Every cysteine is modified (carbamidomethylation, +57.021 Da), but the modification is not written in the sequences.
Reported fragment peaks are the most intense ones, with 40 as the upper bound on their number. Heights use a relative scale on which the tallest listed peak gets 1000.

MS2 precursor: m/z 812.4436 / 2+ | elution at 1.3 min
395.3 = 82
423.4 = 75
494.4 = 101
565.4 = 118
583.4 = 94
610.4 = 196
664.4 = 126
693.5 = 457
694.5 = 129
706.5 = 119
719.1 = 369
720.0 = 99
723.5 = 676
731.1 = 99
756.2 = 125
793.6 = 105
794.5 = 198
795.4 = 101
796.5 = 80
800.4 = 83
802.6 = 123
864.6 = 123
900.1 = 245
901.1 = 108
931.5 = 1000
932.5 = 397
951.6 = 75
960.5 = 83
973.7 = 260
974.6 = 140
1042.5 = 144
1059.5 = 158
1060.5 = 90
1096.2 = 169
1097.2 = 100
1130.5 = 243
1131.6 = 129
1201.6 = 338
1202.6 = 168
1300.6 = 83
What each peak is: 664.4 y5 | 931.5 y8 +PGI | 1059.5 y9 +Q | 1130.5 y10 +A | 1201.6 y11 +A | 1300.6 y12 +V | 756.2 y14++ +PL | 423.4 b4 | 494.4 b5 +A | 565.4 b6 +A | 693.5 b7 +Q | 960.5 b10 +PGI | 1042.5 y9-NH3 | 395.3 a4 | 694.5 b7 13C | 932.5 y8 13C | 1060.5 y9 13C | 1131.6 y10 13C | 1202.6 y11 13C
First choice: LPLVAAQPGIWMAEK
Assignment confidence: confident
Next best: nothing close
Chemical formula: C76H122N18O19S | Explained intensity: 53% | Cleavages seen: 7 of 14 | Order not shown by the fragments: P2-L3, P8-I10, W11-K15

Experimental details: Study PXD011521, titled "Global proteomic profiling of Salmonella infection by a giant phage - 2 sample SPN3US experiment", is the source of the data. Protease used: trypsin. Acquired on LTQ Orbitrap Velos. Fragment tolerance: 0.5 m/z.